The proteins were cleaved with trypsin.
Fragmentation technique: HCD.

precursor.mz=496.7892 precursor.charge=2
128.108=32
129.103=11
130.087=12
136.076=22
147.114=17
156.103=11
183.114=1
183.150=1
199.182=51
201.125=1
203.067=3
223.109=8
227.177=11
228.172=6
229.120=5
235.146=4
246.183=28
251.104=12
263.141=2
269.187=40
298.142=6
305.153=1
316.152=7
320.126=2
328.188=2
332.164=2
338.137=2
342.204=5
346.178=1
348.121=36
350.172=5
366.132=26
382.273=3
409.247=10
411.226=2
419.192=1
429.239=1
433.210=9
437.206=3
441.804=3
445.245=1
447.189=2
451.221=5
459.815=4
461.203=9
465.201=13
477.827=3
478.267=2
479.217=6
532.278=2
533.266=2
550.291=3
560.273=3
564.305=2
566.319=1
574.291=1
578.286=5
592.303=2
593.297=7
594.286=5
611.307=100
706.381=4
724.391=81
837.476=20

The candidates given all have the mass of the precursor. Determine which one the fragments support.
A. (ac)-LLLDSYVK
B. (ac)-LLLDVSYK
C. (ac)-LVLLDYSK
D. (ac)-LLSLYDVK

A fits best. Matches (b and y ions) = 9 for A, 7 for B, 3 for C and 6 for D.

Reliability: firm
Peak labels: 147.11: y1, 246.18: y2, 409.25: y3, 611.31: y5, 724.39: y6, 837.48: y7, 156.10: b1, 269.19: b2, 382.27: b3, 129.10: y1-H2O, 130.09: y1-NH3, 228.17: y2-H2O, 478.27: y4-H2O, 593.30: y5-H2O, 594.29: y5-NH3, 706.38: y6-H2O, 566.32: b5-H2O, 128.11: a1, 199.18: internal-LL-CO, 201.13: internal-LD-CO, 203.07: internal-DS, 223.11: internal-SY-CO, 227.18: internal-LL, 229.12: internal-LD, 235.15: internal-YV-CO, 251.10: internal-SY, 263.14: internal-YV, 298.14: internal-LDS-H2O, 316.15: internal-LDS, 332.16: internal-SYV-H2O, 342.20: internal-LLD, 348.12: internal-DSY-H2O, 350.17: internal-SYV, 366.13: internal-DSY, 429.24: internal-LLDS, 465.20: internal-DSYV, 479.22: internal-LDSY, 136.08: Y immonium